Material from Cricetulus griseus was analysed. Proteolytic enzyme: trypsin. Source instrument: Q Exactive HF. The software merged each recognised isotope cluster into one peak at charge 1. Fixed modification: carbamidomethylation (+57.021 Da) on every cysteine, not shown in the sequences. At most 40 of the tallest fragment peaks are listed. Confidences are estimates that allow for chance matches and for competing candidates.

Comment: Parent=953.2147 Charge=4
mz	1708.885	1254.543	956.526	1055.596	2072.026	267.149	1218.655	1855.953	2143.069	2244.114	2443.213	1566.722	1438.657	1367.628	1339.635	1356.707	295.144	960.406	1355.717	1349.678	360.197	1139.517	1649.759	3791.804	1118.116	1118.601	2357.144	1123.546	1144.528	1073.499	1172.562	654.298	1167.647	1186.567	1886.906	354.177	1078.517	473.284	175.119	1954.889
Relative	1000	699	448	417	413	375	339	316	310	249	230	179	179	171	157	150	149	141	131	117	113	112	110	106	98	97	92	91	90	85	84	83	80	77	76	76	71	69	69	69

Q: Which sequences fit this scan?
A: FFSDKETFHDIAQTASEFPGAQHYVGGNAALIGQR
Est. probability: 99%

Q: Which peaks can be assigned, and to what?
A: 175.12 is y1, 267.15 is a2, 295.14 is b2, 354.18 is a3, 360.20 is y3, 473.28 is y4, 654.30 is internal PGAQHY, 956.53 is y10, 1055.60 is y11, 1139.52 is b9, 1172.56 is y33 3+, 1218.66 is y12, 1254.54 is b10, 1339.64 is a11, 1355.72 is y13, 1367.63 is b11, 1438.66 is b12, 1566.72 is b13, 1649.76 is b14-H2O, 1708.89 is y17, 1855.95 is y18, 1954.89 is b17, 2072.03 is y20, 2143.07 is y21, 2244.11 is y22, 2443.21 is y24